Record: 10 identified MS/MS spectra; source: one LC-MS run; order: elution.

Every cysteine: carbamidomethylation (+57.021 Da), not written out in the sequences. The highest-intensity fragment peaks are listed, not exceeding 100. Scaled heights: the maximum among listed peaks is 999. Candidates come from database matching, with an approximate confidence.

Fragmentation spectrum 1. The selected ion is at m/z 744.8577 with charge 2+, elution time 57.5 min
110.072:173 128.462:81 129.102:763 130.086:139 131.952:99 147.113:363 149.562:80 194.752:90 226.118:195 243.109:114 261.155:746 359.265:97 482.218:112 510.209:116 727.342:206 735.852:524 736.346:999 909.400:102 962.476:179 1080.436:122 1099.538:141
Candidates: {"QNFHAESEATLNK": "90%"}
Explained peaks: 110.072 is imm H, 129.102 is y1-H2O, 130.086 is y1-NH3, 147.113 is y1, 243.109 is b2, 261.155 is y2, 510.209 is b4-NH3, 735.852 is precursor-H2O++, 736.346 is precursor-NH3++, 962.476 is y9, 1099.538 is y10

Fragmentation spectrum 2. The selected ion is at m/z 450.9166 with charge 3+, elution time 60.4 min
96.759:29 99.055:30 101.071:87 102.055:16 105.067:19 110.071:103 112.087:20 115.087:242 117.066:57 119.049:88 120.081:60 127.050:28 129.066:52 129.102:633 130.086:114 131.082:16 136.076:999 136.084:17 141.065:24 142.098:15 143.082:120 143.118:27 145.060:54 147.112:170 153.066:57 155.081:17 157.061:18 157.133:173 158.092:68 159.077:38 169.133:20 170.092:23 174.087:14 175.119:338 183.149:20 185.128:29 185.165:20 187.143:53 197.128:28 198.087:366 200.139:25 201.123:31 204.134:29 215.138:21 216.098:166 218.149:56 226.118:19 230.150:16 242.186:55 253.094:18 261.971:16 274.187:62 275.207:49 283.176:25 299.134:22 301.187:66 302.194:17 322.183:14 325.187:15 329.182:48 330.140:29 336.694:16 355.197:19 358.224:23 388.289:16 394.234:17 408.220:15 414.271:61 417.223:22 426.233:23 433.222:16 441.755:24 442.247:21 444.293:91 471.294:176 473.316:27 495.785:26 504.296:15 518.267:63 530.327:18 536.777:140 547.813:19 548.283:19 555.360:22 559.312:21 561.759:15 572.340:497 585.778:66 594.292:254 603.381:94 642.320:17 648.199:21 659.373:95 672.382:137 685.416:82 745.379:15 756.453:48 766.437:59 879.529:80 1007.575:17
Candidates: {"AANSQLYSQIKK": "99%"}
Explained peaks: 101.071 is imm Q, 115.087 is a2, 129.102 is y1-H2O, 130.086 is y1-NH3, 136.076 is imm Y, 143.082 is b2, 147.112 is y1, 275.207 is y2, 302.194 is y5++, 330.140 is int(NSQ), 388.289 is y3, 495.785 is y8-NH3++, 504.296 is y8++, 547.813 is y9++, 603.381 is y5, 766.437 is y6, 879.529 is y7
Likely also present: GSAITGPVAK (2+), giving 145.060 is b2, 216.098 is b3, 218.149 is y2, 329.182 is b4, 414.271 is y4, 471.294 is y5, 572.340 is y6

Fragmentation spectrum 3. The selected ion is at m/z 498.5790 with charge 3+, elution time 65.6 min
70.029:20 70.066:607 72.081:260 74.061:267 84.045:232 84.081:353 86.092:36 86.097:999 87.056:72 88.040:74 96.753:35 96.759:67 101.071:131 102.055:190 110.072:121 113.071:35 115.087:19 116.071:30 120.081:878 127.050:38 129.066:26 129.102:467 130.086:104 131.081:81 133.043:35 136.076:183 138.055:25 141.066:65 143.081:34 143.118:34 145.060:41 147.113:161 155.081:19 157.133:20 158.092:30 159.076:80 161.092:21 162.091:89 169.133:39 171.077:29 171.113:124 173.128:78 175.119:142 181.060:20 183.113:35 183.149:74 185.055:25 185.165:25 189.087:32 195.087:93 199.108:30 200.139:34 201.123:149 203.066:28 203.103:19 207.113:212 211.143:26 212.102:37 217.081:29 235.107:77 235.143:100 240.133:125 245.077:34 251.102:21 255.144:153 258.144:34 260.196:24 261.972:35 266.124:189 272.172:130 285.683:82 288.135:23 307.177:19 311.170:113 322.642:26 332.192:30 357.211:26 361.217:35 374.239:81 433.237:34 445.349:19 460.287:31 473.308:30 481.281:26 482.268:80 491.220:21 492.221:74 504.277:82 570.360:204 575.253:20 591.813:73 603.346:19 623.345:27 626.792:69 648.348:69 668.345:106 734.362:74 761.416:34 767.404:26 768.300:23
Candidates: {"GHAPETSDEPVNLK": "99%"}
Explained peaks: 70.066 is imm P, 72.081 is imm V, 74.061 is y1++, 84.045 is imm E-H2O, 84.081 is imm K-NH3, 86.097 is imm L/I, 87.056 is imm N, 88.040 is imm D, 102.055 is imm E, 110.072 is imm H, 129.102 is y1-H2O, 130.086 is y1-NH3, 147.113 is y1, 195.087 is b2, 260.196 is y2, 266.124 is b3, 285.683 is y5++, 288.135 is b6-H2O++, 311.170 is int(PVN), 357.211 is y3-NH3, 374.239 is y3, 473.308 is y4, 492.221 is b5, 570.360 is y5, 575.253 is b6-H2O

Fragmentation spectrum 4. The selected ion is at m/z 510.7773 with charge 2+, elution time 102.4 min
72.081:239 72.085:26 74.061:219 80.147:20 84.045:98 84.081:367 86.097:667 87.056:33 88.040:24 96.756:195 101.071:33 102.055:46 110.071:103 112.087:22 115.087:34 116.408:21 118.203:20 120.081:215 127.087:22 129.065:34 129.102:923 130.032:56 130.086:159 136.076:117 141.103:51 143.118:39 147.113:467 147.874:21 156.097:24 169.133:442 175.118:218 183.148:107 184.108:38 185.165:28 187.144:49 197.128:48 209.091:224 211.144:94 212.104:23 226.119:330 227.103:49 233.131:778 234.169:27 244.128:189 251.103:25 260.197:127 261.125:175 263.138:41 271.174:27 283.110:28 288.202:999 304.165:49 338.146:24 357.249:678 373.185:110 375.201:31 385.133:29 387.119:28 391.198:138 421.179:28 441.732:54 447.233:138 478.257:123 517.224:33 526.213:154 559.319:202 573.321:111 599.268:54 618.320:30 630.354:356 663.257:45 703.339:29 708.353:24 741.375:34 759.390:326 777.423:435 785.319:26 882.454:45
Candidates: {"DKFAGVDIR": "99%"}
Explained peaks: 72.081 is imm V, 84.081 is imm K-NH3, 86.097 is imm L/I, 88.040 is a1, 112.087 is imm R-NH3, 120.081 is imm F, 175.118 is y1, 226.119 is b2-H2O, 227.103 is b2-NH3, 244.128 is b2, 271.174 is y2-NH3, 288.202 is y2, 373.185 is b3-H2O, 375.201 is int(FAGV), 391.198 is b3, 559.319 is y5, 618.320 is b6, 630.354 is y6, 777.423 is y7

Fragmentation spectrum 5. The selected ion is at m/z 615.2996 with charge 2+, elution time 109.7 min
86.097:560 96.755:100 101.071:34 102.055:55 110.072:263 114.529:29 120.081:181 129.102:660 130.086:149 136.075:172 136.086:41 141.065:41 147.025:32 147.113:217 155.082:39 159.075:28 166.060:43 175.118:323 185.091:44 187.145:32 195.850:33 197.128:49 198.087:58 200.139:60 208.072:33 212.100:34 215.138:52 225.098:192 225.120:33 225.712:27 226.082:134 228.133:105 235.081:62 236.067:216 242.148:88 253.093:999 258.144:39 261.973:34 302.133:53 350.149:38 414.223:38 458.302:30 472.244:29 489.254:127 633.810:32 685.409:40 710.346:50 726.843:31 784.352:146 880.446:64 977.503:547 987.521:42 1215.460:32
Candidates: {"DHPGLSGLYDR": "90%"}
Explained peaks: 86.097 is imm L/I, 110.072 is imm H, 136.075 is imm Y, 155.082 is int(PG), 175.118 is y1, 225.098 is a2, 235.081 is b2-H2O, 253.093 is b2, 258.144 is int(GLS), 350.149 is b3, 489.254 is y9++, 710.346 is y6, 880.446 is y8, 977.503 is y9

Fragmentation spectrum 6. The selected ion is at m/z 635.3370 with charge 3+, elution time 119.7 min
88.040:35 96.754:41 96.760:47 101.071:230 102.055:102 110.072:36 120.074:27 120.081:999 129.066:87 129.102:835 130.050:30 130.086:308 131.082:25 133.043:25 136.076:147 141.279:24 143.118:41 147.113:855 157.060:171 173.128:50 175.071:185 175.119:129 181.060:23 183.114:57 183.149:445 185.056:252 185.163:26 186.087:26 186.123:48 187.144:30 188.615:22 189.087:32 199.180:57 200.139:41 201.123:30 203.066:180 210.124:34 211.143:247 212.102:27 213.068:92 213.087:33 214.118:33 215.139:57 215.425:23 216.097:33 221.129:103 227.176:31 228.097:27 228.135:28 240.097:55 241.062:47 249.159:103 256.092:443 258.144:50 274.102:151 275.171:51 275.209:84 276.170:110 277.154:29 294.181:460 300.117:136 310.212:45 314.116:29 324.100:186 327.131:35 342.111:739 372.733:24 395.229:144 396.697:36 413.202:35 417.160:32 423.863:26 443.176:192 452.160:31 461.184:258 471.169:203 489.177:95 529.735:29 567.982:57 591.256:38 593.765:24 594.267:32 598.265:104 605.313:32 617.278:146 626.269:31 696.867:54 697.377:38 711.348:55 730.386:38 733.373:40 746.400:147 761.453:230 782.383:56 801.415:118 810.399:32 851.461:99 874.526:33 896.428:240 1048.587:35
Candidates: {"SDPIVSEQSSLSASQIKK": "99%"}
Explained peaks: 88.040 is imm D, 101.071 is imm Q, 102.055 is imm E, 129.102 is y1-H2O, 130.086 is y1-NH3, 147.113 is y1, 175.071 is a2, 185.056 is b2-H2O, 203.066 is b2, 275.209 is y2, 300.117 is b3, 310.212 is int(PIV), 413.202 is b4, 567.982 is y16+++, 696.867 is y13++, 746.400 is y14++, 761.453 is y7, 851.461 is y16++, 874.526 is y8, 1048.587 is y10
Likely also present: DSAVNAICYGAK (2+), giving 274.102 is b3, 275.171 is y3, 598.265 is y5, 711.348 is y6, 782.383 is y7, 896.428 is y8

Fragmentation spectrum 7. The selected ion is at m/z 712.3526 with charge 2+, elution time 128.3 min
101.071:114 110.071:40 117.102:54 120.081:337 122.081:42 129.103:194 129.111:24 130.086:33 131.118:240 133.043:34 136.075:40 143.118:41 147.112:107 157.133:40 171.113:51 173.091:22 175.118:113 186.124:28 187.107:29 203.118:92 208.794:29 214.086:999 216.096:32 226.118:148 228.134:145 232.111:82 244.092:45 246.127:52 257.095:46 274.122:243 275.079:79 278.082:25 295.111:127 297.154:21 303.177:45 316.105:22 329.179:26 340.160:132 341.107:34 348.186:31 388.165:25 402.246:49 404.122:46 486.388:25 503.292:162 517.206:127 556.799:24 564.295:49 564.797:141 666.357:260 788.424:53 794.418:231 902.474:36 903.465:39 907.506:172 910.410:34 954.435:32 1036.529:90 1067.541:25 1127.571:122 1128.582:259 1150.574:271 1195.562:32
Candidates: {"LCNELQYTVQR": "99%"}
Explained peaks: 101.071 is imm Q, 133.043 is imm C(cam), 136.075 is imm Y, 175.118 is y1, 246.127 is a2, 274.122 is b2, 303.177 is y2, 329.179 is int(TVQ), 388.165 is b3, 402.246 is y3, 404.122 is int(CNE), 503.292 is y4, 517.206 is b4, 666.357 is y5, 794.418 is y6, 907.506 is y7, 1036.529 is y8, 1150.574 is y9

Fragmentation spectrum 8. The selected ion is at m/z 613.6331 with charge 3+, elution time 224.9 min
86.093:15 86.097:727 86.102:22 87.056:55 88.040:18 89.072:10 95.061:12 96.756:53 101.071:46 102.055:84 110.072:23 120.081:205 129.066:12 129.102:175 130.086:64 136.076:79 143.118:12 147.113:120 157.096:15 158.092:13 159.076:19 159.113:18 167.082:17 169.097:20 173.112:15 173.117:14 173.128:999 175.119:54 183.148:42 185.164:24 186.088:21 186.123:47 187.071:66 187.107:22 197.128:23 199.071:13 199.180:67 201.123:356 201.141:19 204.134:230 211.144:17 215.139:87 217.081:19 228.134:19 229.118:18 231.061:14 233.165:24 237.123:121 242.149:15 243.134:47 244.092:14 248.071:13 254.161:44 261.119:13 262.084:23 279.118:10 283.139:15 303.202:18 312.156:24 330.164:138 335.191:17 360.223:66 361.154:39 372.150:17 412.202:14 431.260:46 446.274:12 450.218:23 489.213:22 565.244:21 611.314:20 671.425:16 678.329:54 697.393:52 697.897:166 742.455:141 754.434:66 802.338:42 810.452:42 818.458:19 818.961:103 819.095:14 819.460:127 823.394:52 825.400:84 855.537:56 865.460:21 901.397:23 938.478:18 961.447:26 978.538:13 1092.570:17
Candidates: {"M[Oxidation]NVQPSEVIFLDDSTK": "99%"}
Explained peaks: 86.097 is imm L/I, 87.056 is imm N, 88.040 is imm D, 101.071 is imm Q, 102.055 is imm E, 120.081 is imm F, 129.102 is y1-H2O, 130.086 is y1-NH3, 147.113 is y1, 262.084 is b2, 335.191 is y3, 361.154 is b3, 450.218 is y4, 489.213 is b4, 565.244 is y5, 678.329 is y6, 802.338 is b7, 825.400 is y7, 901.397 is b8, 938.478 is y8
Likely also present: SLEIPRPIEGVDVAGVGK (3+), giving 201.123 is b2, 204.134 is y2, 303.202 is y3, 330.164 is b3, 360.223 is y4, 431.260 is y5

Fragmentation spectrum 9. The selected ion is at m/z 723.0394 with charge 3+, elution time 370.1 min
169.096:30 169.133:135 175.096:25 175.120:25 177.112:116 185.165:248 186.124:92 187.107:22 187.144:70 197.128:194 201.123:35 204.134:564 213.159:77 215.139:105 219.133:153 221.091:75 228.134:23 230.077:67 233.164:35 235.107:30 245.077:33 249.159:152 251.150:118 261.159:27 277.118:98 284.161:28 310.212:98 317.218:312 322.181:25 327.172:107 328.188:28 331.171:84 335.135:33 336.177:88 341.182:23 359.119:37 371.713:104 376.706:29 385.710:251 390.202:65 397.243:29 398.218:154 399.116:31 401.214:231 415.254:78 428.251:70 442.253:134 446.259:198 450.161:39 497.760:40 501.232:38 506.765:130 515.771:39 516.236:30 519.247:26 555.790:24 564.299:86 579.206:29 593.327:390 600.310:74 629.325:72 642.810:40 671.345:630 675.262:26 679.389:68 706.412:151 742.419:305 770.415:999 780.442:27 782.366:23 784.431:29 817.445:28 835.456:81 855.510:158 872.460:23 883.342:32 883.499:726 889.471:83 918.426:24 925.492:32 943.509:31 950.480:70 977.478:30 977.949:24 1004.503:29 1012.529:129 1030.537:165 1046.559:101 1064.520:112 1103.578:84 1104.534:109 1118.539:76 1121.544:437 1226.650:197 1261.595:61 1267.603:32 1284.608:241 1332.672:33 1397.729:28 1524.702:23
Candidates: {"SSRPATAVLYGNDEIFEIGK": "99%"}
Explained peaks: 169.096 is int(PA), 185.165 is int(VL-CO), 186.124 is y2-H2O, 187.107 is y2-NH3, 204.134 is y2, 213.159 is int(VL), 221.091 is int(YG), 230.077 is int(ND), 233.164 is int(IF-CO), 245.077 is int(DE), 261.159 is int(IF), 277.118 is int(FE), 317.218 is y3, 327.172 is b7-H2O++, 331.171 is b3, 335.135 is int(YGN), 336.177 is b7++, 341.182 is int(PATA), 359.119 is int(NDE), 376.706 is b8-H2O++, 385.710 is b8++, 390.202 is int(EIF), 428.251 is y4-H2O, 442.253 is b9++, 446.259 is y4, 450.161 is int(YGND), 519.247 is int(EIFE), 593.327 is y5, 600.310 is b6, 642.810 is y11++, 671.345 is b7, 706.412 is y6, 742.419 is a8, 770.415 is b8, 817.445 is y7-H2O, 835.456 is y7, 883.499 is b9, 950.480 is y8, 1046.559 is b10, 1064.520 is y9, 1103.578 is b11, 1121.544 is y10, 1284.608 is y11

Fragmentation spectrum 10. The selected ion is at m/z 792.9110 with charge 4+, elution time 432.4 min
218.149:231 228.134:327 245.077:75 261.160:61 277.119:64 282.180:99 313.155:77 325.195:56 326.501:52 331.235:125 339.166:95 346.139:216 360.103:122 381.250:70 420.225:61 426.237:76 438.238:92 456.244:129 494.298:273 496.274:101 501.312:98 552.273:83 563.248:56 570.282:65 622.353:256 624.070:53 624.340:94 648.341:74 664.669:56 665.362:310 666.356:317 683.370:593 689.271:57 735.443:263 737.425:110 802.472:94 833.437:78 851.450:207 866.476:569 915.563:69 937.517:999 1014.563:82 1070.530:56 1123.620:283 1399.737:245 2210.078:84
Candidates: {"INPTGTVPALVDDEFSLFESVAMIQYLAK": "90%"}
Explained peaks: 218.149 is y2, 228.134 is b2, 245.077 is int(DE), 261.160 is int(LF), 277.119 is int(EF), 282.180 is int(PAL), 331.235 is y3, 360.103 is int(DDE), 381.250 is int(VPAL), 426.237 is b4, 456.244 is int(PTGTV), 494.298 is y4, 496.274 is int(PALVD), 622.353 is y5, 665.362 is b7-H2O, 666.356 is b7-NH3, 683.370 is b7, 735.443 is y6, 833.437 is b9-H2O, 851.450 is b9, 866.476 is y7, 937.517 is y8, 1123.620 is y10, 1399.737 is y12

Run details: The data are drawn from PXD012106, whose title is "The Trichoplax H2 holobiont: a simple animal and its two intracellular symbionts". Sampled organism(s): Trichoplax sp. H2. The sample: material: whole animals. Proteins were proteolysed with trypsin. Instrument used: Q Exactive. Fragmentation used: HCD.